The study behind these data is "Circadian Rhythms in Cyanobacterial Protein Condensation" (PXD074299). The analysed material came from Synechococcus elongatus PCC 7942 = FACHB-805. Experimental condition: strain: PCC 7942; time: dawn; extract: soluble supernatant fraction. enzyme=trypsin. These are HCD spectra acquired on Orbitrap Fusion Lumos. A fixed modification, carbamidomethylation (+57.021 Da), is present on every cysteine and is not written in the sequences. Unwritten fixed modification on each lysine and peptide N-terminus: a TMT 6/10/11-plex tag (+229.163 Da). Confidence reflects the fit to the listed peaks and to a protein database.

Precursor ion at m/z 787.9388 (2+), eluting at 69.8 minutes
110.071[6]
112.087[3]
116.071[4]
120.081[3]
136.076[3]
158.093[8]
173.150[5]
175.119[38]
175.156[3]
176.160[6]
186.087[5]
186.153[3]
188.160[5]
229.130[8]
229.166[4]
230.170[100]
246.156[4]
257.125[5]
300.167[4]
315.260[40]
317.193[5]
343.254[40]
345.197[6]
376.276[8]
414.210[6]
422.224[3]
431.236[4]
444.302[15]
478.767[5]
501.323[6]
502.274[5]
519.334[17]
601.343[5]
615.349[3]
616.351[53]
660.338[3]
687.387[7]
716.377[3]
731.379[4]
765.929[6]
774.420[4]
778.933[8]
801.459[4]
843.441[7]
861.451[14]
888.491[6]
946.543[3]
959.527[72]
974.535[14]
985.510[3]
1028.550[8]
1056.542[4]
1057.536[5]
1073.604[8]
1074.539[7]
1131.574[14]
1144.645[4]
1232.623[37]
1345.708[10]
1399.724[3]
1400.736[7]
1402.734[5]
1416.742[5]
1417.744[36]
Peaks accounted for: 230.170 whole tag, 959.527 y10, 616.351 b4, 315.260 a1, 343.254 b1, 175.119 y1, 1232.623 y13, 444.302 b2, 861.451 b7, 1131.574 y12, 974.535 b8, 778.933 precursor-18(2+), 158.093 y1-17, 229.130 y2-17, 1073.604 b9, 687.387 b5, 843.441 b7-18, 501.323 b3, 414.210 y4-17, 888.491 y9, 502.274 y5, 1057.536 y11-17, 601.343 y6, 186.087 internal AN, 257.125 internal ANA, 317.193 y3, 774.420 b6, 431.236 y4, 1144.645 b10, 801.459 y8, 300.167 y3-17, 246.156 y2, 112.087 Imm-R-17, 946.543 a8
Proposed sequence: ITGN[+0.9840]ASSIVANAAR
P(correct): 99%
Modifications: deamidation on N4; Chemical formula: C63[13C]4H116N19[15N]O23; Calculated mass: 1573.8627 Da; Precursor mass error: +0.2 ppm; Bonds covered: 13 of 13; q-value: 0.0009; Observed mass: 1573.863 Da